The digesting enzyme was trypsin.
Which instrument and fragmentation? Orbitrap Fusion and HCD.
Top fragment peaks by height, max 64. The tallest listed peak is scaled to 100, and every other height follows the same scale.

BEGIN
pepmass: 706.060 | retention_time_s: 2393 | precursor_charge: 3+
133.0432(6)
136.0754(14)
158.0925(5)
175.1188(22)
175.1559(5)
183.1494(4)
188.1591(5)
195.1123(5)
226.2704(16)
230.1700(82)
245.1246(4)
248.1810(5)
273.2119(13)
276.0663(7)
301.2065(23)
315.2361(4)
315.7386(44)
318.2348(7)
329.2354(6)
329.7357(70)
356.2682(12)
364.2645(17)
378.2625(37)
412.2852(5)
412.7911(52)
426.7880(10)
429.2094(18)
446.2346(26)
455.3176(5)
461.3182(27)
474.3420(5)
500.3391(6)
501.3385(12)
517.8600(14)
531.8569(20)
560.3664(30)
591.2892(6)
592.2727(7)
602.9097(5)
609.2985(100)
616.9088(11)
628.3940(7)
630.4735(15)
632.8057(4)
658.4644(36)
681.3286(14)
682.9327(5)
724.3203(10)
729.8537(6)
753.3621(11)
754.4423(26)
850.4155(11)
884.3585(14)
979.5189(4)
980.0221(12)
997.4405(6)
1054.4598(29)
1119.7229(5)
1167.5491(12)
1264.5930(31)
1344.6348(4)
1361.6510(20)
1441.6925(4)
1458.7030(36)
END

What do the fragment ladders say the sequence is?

For the precursor at m/z 706.060 in charge state 3+, the neutral mass is 2115.158 Da.

Here is the y series, read from the C-terminus and starting from water plus a proton (19.018):
y1 175.1188: +156.1010 = R
y? 446.2346: +271.1158 = a gap that fits D + R (order open)
y? 609.2985: +163.0639 = Y
y? 724.3203: +115.0218 = D
y? 884.3585: +160.0382 = C(+57.02)
y? 997.4405: +113.0820 = L/I
y? 1054.4598: +57.0193 = G
y? 1167.5491: +113.0893 = L/I
y? 1264.5930: +97.0439 = P
y? 1361.6510: +97.0580 = P
y? 1458.7030: +97.0520 = P
What is left from the last y ion to MH+: 657.46 = a gap that fits A + K(+229.16), after taking off the terminal +229.16 (order open)

b series | from N-terminus | start H+ (1.007):
b1 301.2065: +300.1992 = A with the terminal +229.16
b2 658.4644: +357.2579 = K(+229.16)
b? 1119.7229: +461.2585 = a gap, not read here

Combined: (+229.16)-AK(+229.16)PPPLGLC(+57.02)DY[gap 271.1158]R. These steps give only the mass of each gap. Leu and Ile weigh the same, so both are written L.

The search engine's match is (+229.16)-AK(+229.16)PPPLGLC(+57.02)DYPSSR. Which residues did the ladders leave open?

Gap 271.1158 -> PSS (271.117)
Calculated mass 2115.155 Da; observed 2115.158 Da.

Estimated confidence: 0.99
Peak identities: 609.2985 is y5, 230.1700 is tag ion, 329.7357 is b2 2+, 378.2625 is b3 2+, 658.4644 is b2, 1458.7030 is y13, 1264.5930 is y11, 560.3664 is b7 2+, 1054.4598 is y9, 754.4423 is b10 2+, 446.2346 is y4, 301.2065 is b1, 175.1188 is y1, 1361.6510 is y12, 531.8569 is b6 2+, 429.2094 is y4-NH3, 630.4735 is a2, 136.0754 is imm Y, 884.3585 is y7, 681.3286 is y12 2+, 273.2119 is a1, 1167.5491 is y10, 616.9088 is b8 2+, 426.7880 is b4 2+, 724.3203 is y6, 592.2727 is y5-NH3, 276.0663 is int(C(+57.02)D), 591.2892 is y5-H2O, 997.4405 is y8, 729.8537 is y13 2+, 133.0432 is imm C(cam), 158.0925 is y1-NH3, 455.3176 is int(K(+229.16)P), 195.1123 is int(PP), 1119.7229 is b7, 632.8057 is y11 2+, 1344.6348 is y12-NH3, 245.1246 is y2-NH3